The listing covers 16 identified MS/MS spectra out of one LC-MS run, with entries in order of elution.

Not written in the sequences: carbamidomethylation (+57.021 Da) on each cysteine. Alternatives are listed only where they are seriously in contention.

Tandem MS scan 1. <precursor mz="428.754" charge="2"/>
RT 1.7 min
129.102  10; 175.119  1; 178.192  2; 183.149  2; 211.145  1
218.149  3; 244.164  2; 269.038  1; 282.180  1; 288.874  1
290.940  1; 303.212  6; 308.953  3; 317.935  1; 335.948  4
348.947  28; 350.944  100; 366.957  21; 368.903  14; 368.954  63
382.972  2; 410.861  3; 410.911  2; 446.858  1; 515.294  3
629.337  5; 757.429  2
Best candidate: VKNPDKR [good, 90%]
Annotated peaks:
- 175.119: y1
- 211.145: b2-17
- 303.212: y2
- 515.294: y4
- 629.337: y5
- 757.429: y6

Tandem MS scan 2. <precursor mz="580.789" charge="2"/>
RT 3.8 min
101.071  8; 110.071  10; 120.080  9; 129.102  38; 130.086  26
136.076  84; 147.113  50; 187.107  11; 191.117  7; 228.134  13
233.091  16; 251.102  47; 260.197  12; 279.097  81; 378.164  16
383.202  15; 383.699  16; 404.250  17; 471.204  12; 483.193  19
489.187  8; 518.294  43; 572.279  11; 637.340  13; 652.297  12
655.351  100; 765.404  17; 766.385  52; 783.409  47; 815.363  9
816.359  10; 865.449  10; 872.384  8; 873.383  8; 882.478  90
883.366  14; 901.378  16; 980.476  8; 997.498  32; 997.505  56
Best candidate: YDVQHNGSLK [firm, 99%]
Annotated peaks:
- 101.071: imm Q
- 110.071: imm H
- 129.102: y1-18
- 130.086: y1-17
- 136.076: imm Y
- 147.113: y1
- 228.134: internal-VQ
- 251.102: a2
- 260.197: y2
- 279.097: b2
- 378.164: b3
- 383.202: y7-18^2+
- 383.699: y7-17^2+
- 404.250: y4
- 518.294: y5
- 572.279: p-17^2+
- 637.340: y6-18
- 655.351: y6
- 765.404: y7-18
- 766.385: y7-17
- 783.409: y7
- 865.449: y8-17
- 873.383: a8
- 882.478: y8
- 883.366: b8-18
- 901.378: b8
- 980.476: y9-17
- 997.505: y9

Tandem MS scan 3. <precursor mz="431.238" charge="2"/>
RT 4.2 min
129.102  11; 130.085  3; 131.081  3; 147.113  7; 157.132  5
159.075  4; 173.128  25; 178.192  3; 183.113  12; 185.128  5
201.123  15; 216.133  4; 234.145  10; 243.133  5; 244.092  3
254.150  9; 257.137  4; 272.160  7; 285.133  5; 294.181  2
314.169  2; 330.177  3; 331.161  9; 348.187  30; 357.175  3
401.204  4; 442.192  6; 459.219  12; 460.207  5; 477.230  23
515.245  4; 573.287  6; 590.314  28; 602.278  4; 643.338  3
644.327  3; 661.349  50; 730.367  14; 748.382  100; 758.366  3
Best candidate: ISALENSK [firm, 99%]
Annotated peaks:
- 129.102: y1-18
- 130.085: y1-17
- 131.081: internal-SA-28
- 147.113: y1
- 157.132: internal-AL-28
- 159.075: internal-SA
- 173.128: a2
- 183.113: b2-18
- 185.128: internal-AL
- 201.123: b2
- 216.133: y2-18
- 234.145: y2
- 243.133: internal-LE
- 244.092: internal-EN
- 254.150: b3-18
- 272.160: b3
- 314.169: internal-ALE
- 330.177: y3-18
- 331.161: y3-17
- 348.187: y3
- 357.175: internal-LEN
- 401.204: internal-SALE
- 459.219: y4-18
- 460.207: y4-17
- 477.230: y4
- 573.287: y5-17
- 590.314: y5
- 643.338: y6-18
- 644.327: y6-17
- 661.349: y6
- 730.367: y7-18
- 748.382: y7

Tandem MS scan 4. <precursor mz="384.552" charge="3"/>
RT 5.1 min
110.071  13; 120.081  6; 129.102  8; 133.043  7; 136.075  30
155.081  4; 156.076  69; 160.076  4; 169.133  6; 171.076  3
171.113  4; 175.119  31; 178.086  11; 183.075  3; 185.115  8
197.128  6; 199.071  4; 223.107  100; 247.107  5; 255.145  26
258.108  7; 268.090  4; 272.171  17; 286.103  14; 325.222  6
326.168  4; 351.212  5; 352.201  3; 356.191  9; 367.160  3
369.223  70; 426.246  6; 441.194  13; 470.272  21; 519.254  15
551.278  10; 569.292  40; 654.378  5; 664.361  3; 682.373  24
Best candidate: KPVEDITPPR [firm, 99%]
Annotated peaks:
- 169.133: internal-PV-28
- 175.119: y1
- 185.115: y3^2+
- 197.128: internal-PV
- 255.145: y2-17
- 272.171: y2
- 325.222: b3
- 326.168: internal-PVE
- 351.212: y3-18
- 369.223: y3
- 441.194: internal-PVED
- 470.272: y4
- 551.278: b5-18
- 569.292: b5
- 654.378: a6
- 664.361: b6-18
- 682.373: b6

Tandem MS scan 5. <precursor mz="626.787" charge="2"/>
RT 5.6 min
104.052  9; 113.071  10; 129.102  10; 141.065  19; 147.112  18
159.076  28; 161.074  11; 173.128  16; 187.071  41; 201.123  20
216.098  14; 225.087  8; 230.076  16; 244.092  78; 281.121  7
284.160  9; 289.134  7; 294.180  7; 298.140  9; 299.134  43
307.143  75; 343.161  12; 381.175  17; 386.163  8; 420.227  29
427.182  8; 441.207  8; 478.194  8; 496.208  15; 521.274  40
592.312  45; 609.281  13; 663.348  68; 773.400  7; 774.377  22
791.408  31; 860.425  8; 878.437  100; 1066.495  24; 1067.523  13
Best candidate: GEGMSQAATICK [firm, 99%]
Annotated peaks:
- 104.052: imm M
- 129.102: y1-18
- 147.112: y1
- 159.076: a2
- 187.071: b2
- 216.098: a3
- 244.092: b3
- 289.134: y2-18
- 307.143: y2
- 420.227: y3
- 521.274: y4
- 592.312: y5
- 663.348: y6
- 773.400: y7-18
- 774.377: y7-17
- 791.408: y7
- 860.425: y8-18
- 878.437: y8
- 1066.495: y10

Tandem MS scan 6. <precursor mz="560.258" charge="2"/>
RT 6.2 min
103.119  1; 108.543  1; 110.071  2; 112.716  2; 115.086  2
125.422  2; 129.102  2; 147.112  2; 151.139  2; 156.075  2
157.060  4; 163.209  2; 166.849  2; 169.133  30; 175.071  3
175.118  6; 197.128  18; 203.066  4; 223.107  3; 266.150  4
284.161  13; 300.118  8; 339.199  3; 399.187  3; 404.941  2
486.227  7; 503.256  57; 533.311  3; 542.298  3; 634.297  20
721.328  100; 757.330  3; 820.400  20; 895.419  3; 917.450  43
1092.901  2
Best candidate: SDPVSMPGSSR [firm, 99%]
Annotated peaks:
- 169.133: internal-PV-28
- 175.071: a2
- 175.118: y1
- 197.128: internal-PV
- 203.066: b2
- 266.150: internal-PVS-18
- 284.161: internal-PVS
- 300.118: b3
- 399.187: b4
- 503.256: y5
- 634.297: y6
- 721.328: y7
- 820.400: y8
- 917.450: y9

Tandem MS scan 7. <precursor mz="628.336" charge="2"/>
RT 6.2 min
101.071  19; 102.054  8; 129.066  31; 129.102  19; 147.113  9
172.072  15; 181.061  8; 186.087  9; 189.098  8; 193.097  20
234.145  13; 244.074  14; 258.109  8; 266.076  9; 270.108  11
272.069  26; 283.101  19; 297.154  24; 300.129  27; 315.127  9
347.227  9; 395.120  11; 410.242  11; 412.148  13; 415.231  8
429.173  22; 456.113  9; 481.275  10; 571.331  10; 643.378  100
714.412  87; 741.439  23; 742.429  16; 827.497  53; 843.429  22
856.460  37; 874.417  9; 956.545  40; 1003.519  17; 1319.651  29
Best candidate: NGQEIAPAQISK [firm, 99%]
Annotated peaks:
- 101.071: imm Q
- 102.054: imm E
- 129.102: y1-18
- 147.113: y1
- 172.072: b2
- 186.087: internal-GQ
- 234.145: y2
- 258.109: internal-QE
- 283.101: b3-17
- 297.154: internal-PAQ
- 300.129: b3
- 315.127: internal-GQE
- 347.227: y3
- 410.242: internal-PAQI
- 412.148: b4-17
- 429.173: b4
- 643.378: y6
- 714.412: y7
- 827.497: y8
- 956.545: y9

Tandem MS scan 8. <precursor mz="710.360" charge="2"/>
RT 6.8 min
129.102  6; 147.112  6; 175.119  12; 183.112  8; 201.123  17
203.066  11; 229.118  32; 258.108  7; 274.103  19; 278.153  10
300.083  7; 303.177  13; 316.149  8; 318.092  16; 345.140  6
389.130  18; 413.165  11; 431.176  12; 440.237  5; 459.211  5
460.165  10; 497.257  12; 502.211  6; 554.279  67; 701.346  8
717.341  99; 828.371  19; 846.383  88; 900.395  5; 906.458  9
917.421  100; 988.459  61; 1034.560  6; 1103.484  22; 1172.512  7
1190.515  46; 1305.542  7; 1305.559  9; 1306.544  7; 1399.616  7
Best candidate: EQQKLESIADMK [good, 90%]
Annotated peaks:
- 129.102: y1-18
- 147.112: y1
- 258.108: b2
- 278.153: y2
- 906.458: y8
- 1034.560: y9

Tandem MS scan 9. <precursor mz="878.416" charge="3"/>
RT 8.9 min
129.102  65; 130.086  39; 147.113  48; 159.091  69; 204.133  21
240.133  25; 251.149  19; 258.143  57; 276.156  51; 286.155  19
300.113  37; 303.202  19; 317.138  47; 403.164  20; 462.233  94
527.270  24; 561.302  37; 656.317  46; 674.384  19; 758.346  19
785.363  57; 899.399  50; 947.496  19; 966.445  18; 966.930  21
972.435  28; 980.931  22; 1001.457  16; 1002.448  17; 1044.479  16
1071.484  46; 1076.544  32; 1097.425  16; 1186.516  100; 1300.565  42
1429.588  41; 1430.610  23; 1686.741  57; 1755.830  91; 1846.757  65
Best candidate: CRPLEENTADNEKECIIVWEK [firm, 99%]
Annotated peaks:
- 129.102: y1-18
- 130.086: y1-17
- 147.113: y1
- 159.091: imm W
- 258.143: y2-18
- 276.156: y2
- 286.155: internal-VW
- 300.113: b2-17
- 317.138: b2
- 403.164: internal-ECI
- 462.233: y3
- 527.270: b4
- 561.302: y4
- 656.317: b5
- 674.384: y5
- 785.363: b6
- 899.399: b7
- 947.496: y7
- 1071.484: b9
- 1076.544: y8
- 1186.516: b10
- 1300.565: b11
- 1429.588: b12
- 1686.741: b14
- 1846.757: b15

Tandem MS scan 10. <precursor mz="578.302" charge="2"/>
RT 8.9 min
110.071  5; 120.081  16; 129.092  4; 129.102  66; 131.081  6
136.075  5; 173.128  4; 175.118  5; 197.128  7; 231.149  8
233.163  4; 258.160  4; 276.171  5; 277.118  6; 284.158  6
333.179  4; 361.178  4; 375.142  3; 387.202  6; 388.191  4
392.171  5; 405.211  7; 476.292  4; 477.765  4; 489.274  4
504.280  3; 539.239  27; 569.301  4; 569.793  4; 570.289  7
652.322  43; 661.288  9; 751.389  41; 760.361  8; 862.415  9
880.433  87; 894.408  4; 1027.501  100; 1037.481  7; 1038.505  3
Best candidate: KFEVLFCGR [firm, 99%]
Annotated peaks:
- 120.081: imm F
- 175.118: y1
- 258.160: b2-18
- 276.171: b2
- 277.118: internal-FE
- 375.142: y3-17
- 387.202: b3-18
- 392.171: y3
- 405.211: b3
- 504.280: b4
- 539.239: y4
- 569.301: p-18^2+
- 569.793: p-17^2+
- 652.322: y5
- 751.389: y6
- 862.415: y7-18
- 880.433: y7
- 1027.501: y8

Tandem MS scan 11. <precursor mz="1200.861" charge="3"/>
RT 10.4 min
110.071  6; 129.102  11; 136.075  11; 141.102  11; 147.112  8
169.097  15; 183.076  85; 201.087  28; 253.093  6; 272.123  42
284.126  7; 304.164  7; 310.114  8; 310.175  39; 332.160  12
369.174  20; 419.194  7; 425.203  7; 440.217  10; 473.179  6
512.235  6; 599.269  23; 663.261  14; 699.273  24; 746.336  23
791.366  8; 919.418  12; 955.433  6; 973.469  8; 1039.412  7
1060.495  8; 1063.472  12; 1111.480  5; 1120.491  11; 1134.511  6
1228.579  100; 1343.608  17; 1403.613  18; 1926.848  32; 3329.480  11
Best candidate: (ac)-SAAPAYSEDKGGSAGPGEPEYGHDPASGGIFSSDYK [good, 90%]
Annotated peaks:
- 110.071: imm H
- 129.102: y1-18
- 136.075: imm Y
- 141.102: internal-AP-28
- 147.112: y1
- 169.097: internal-AP
- 183.076: b2-18
- 201.087: b2
- 253.093: internal-HD
- 272.123: b3
- 284.126: internal-PGE
- 310.114: internal-GHD
- 310.175: y2
- 332.160: internal-PAY
- 369.174: b4
- 419.194: internal-PAYS
- 425.203: y3
- 440.217: b5
- 473.179: internal-YGHD
- 512.235: y4
- 599.269: y5
- 663.261: internal-PAYSED
- 699.273: internal-PEYGHD
- 746.336: y6
- 973.469: y9
- 1060.495: y10
- 1120.491: b23-18^2+
- 1228.579: y12
- 1343.608: y13
- 1926.848: y18
- 3329.480: y33

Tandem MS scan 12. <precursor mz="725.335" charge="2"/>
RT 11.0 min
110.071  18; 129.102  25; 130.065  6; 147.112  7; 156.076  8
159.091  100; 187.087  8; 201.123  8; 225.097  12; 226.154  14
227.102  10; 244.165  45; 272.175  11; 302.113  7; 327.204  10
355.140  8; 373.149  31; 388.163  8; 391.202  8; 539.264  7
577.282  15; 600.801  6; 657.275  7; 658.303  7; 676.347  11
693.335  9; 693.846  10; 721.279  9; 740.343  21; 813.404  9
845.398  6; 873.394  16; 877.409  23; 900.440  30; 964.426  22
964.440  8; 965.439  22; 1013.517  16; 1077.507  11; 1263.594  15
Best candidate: ADWLSHYWM(ox)PK [firm, 99%]
Annotated peaks:
- 110.071: imm H
- 129.102: y1-18
- 147.112: y1
- 159.091: imm W
- 201.123: internal-LS
- 225.097: internal-SH
- 226.154: y2-18
- 244.165: y2
- 302.113: internal-DW
- 327.204: y3-64
- 355.140: b3-18
- 373.149: b3
- 388.163: internal-SHY
- 391.202: y3
- 539.264: y8^2+
- 577.282: y4
- 676.347: y5-64
- 693.335: p-64^2+
- 740.343: y5
- 813.404: y6-64
- 845.398: a7
- 873.394: b7
- 877.409: y6
- 900.440: y7-64
- 964.440: y7
- 1013.517: y8-64
- 1077.507: y8
- 1263.594: y9

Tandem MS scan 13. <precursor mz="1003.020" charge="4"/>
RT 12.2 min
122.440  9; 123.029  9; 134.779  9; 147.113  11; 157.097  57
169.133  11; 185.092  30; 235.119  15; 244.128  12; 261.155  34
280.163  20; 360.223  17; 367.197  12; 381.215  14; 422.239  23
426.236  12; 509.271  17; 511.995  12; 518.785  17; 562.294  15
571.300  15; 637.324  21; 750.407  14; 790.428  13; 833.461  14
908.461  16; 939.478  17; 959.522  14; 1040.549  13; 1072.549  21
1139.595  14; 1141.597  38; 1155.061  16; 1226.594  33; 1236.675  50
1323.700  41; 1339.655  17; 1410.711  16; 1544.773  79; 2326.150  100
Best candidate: SPPVQPHTPVTISLGTAPSLQNNQPVEFNHAINYVNK [good, 90%]
Annotated peaks:
- 147.113: y1
- 157.097: a2
- 185.092: b2
- 235.119: internal-PH
- 244.128: y2-17
- 261.155: y2
- 360.223: y3
- 367.197: y6-17^2+
- 381.215: b4
- 422.239: internal-PPVQ
- 426.236: internal-PSLQ
- 509.271: b5
- 562.294: b11-18^2+
- 571.300: b11^2+
- 637.324: y5
- 750.407: y6
- 1040.549: b10
- 1072.549: y9
- 1141.597: b11
- 1155.061: y20-17^2+
- 1236.675: b12-18
- 1323.700: b13-18
- 1544.773: y13
- 2326.150: y20

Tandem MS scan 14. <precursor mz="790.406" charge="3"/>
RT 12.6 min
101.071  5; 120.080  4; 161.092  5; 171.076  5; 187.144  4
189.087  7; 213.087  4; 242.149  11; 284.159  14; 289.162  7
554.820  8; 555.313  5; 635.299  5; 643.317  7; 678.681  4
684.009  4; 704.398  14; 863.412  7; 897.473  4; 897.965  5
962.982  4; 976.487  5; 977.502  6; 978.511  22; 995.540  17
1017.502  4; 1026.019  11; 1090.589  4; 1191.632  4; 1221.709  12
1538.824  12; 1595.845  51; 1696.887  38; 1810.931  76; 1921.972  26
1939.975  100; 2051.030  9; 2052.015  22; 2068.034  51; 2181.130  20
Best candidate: STLQENTGMWLLPVRPQEGGR [firm, 99%]
Annotated peaks:
- 101.071: imm Q
- 161.092: a2
- 171.076: b2-18
- 189.087: b2
- 242.149: internal-LQ
- 284.159: b3-18
- 289.162: y3
- 554.820: y10^2+
- 643.317: y6
- 704.398: y12^2+
- 897.473: y16-17^2+
- 978.511: y9-17
- 995.540: y9
- 1026.019: y18-17^2+
- 1221.709: y11
- 1538.824: y13
- 1595.845: y14
- 1696.887: y15
- 1810.931: y16
- 1921.972: y17-18
- 1939.975: y17
- 2051.030: y18-17
- 2068.034: y18
- 2181.130: y19

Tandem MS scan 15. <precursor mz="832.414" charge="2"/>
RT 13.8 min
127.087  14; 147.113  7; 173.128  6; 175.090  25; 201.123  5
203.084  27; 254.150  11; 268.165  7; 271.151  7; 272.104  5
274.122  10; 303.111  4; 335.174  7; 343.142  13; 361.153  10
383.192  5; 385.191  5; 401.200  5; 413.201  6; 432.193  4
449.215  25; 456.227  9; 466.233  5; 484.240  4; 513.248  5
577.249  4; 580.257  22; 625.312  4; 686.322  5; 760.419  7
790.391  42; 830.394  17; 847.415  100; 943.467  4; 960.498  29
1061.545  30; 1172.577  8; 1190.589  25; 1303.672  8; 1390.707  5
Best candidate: AMASLETIGPLMNGMK [firm, 99%]
Annotated peaks:
- 147.113: y1
- 173.128: internal-SL-28
- 175.090: a2
- 201.123: internal-SL
- 203.084: b2
- 268.165: internal-IGP
- 274.122: b3
- 303.111: internal-MNG
- 335.174: y3
- 343.142: b4-18
- 361.153: b4
- 401.200: internal-ASLE
- 432.193: y4-17
- 449.215: y4
- 456.227: b5-18
- 513.248: internal-PLMNG
- 580.257: y5
- 686.322: b7-18
- 790.391: y7
- 830.394: y8-17
- 847.415: y8
- 943.467: y9-17
- 960.498: y9
- 1061.545: y10
- 1172.577: y11-18
- 1190.589: y11
- 1303.672: y12
- 1390.707: y13

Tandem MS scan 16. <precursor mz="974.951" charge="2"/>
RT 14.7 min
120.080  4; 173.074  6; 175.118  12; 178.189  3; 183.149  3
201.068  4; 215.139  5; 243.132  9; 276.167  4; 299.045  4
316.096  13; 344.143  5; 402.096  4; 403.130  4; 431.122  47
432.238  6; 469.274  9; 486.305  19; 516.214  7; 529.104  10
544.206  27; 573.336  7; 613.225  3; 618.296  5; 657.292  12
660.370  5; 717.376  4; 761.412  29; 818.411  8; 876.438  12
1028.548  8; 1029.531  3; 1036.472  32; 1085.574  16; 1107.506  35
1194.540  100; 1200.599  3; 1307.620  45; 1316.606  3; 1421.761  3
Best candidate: IEFDEDDGPITVADAWR [good, 90%]
Annotated peaks:
- 120.080: imm F
- 175.118: y1
- 215.139: a2
- 243.132: b2
- 432.238: y3
- 618.296: y5
- 717.376: y6
- 818.411: y7
- 1028.548: y9
- 1085.574: y10
- 1200.599: y11

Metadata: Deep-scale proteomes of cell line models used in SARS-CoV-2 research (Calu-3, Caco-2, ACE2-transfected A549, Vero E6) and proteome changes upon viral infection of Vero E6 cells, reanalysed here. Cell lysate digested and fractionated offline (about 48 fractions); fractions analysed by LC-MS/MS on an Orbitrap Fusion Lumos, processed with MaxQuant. Protease used: trypsin. Instrument = Orbitrap Fusion Lumos.